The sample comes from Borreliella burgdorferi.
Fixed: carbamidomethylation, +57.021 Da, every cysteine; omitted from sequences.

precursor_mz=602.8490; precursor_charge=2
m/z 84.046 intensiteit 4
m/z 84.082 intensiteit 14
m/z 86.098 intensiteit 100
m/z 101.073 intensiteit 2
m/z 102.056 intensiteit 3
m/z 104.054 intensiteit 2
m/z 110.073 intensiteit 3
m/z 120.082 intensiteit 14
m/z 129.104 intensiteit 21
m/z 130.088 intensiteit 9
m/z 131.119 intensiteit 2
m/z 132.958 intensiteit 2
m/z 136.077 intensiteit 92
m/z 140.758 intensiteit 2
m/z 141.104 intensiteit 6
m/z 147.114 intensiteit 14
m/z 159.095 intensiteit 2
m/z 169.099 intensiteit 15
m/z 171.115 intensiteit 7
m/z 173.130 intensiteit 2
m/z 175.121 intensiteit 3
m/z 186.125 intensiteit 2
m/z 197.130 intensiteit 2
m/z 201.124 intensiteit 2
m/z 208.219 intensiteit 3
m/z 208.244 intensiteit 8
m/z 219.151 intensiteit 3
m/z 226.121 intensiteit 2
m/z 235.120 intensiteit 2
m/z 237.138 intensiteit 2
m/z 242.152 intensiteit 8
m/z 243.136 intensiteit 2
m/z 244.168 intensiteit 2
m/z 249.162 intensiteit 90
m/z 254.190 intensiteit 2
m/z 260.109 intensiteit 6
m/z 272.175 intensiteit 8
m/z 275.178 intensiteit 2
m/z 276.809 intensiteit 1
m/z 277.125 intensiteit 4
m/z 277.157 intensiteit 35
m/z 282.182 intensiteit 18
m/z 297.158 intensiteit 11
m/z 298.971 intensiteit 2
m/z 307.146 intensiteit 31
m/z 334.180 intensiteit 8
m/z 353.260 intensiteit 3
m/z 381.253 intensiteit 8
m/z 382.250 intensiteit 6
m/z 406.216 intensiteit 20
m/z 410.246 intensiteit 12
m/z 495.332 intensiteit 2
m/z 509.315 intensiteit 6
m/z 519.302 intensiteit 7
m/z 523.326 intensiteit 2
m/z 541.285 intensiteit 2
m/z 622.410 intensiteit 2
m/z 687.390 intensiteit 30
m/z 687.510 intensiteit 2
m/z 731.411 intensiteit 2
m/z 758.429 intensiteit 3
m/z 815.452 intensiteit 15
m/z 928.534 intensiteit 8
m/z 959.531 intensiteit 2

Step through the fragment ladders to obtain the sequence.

With m/z 602.8490 and charge 2+, the precursor has a neutral mass of 1203.683 Da.

y series, C-terminal residue first, counted from water plus a proton (19.018):
y1 147.114: +128.096 = K
y2 307.146: +160.032 = C(+57.02)
y3 406.216: +99.070 = V
y4 519.302: +113.086 = L/I
y6 687.390: +168.088 = possibly A + P
y7 758.429: +71.039 = A
y8 815.452: +57.023 = G
y9 928.534: +113.082 = L/I
What remains between the final y ion and the whole peptide (MH+)? 276.16 = possibly L/I + Y

Partial sequence: [276.16]LGA[168.088]LVCK. I and L are not distinguished.

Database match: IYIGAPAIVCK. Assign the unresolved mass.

IY weighs 276.147, for the gap of 276.16.
PA weighs 168.090, for the gap of 168.088.
The peptide's calculated mass is 1203.669 Da.

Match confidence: 99%
Fragment matches: 84.082: imm K-NH3, 86.098: imm L/I, 129.104: y(1)-H2O, 130.088: y(1)-NH3, 136.077: imm Y, 141.104: int. AP-CO, 147.114: y(1), 169.099: int. AP, 171.115: int. IG, 226.121: int. GAP, 242.152: int. IGA, 249.162: a(2), 260.109: int. VC, 277.157: b(2), 282.182: int. PAI, 297.158: int. GAPA, 307.146: y(2), 334.180: int. YIG, 381.253: int. PAIV, 406.216: y(3), 519.302: y(4), 541.285: int. PAIVC, 687.390: y(6), 758.429: y(7), 815.452: y(8), 928.534: y(9)